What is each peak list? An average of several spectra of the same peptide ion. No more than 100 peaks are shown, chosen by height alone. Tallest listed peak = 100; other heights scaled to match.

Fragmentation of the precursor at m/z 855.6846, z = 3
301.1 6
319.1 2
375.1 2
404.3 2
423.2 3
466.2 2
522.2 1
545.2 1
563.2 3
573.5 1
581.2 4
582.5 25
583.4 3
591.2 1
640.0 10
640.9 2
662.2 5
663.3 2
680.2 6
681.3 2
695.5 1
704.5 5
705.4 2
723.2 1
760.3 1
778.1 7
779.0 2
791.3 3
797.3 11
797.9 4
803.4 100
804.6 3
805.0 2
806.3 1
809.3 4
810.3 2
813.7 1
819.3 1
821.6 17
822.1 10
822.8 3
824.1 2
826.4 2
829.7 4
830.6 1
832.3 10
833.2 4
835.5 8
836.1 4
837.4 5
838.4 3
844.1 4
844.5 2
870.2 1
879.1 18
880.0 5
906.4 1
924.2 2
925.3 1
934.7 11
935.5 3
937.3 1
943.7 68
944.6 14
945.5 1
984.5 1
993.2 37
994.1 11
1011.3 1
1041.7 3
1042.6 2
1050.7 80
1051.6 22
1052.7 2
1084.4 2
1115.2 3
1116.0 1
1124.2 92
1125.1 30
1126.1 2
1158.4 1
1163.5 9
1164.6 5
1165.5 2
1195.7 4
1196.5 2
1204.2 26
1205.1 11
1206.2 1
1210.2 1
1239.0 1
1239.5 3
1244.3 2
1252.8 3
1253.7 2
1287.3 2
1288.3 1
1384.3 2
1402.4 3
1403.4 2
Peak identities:
m/z 1163.5: y10+
m/z 582.5: y10++
m/z 640.0: y11++ +D
m/z 704.5: y12++ +E
m/z 778.1: y13++ +F
m/z 821.6: y14++ +S
m/z 879.1: y15++ +D
m/z 943.7: y16++ +E
m/z 993.2: y17++ +V
m/z 1050.7: y18++ +D
m/z 1124.2: y19++ +F
m/z 1204.2: y20++ +C[Carbamidomethyl]
m/z 803.4: y20+++
m/z 832.3: y21+++ +S
m/z 319.1: b3+ +ASC[Carbamidomethyl]
m/z 581.2: b5+ +FD
m/z 680.2: b6+ +V
m/z 809.3: b7+ +E
m/z 924.2: b8+ +D
m/z 1287.3: b11+ +SFE
m/z 1402.4: b12+ +D
m/z 301.1: b3-H2O+
m/z 563.2: b5-H2O+
m/z 791.3: b7-H2O+
m/z 934.7: y16-H2O++ or y16-NH3++
m/z 681.3: b6+ isotope
m/z 810.3: b7+ isotope
m/z 925.3: b8+ isotope
m/z 1164.6: y10+ isotope
m/z 1288.3: b11+ isotope
m/z 1403.4: b12+ isotope
Candidate sequences:
  ASC[Carbamidomethyl]FDVEDSFEDPC[Carbamidomethyl]SNSVDKEK, 99%
Matched intensity: 69%; Bond coverage: 12 of 21; Protein: Mucin-5B (MUC5B, Q98UI9); Organism: Gallus gallus; Residues the ladder does not order: P13-K22

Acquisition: Sample origin: Gallus gallus. Fragmentation type: CID. Fragments were measured at unit resolution, so match them within 0.5 m/z.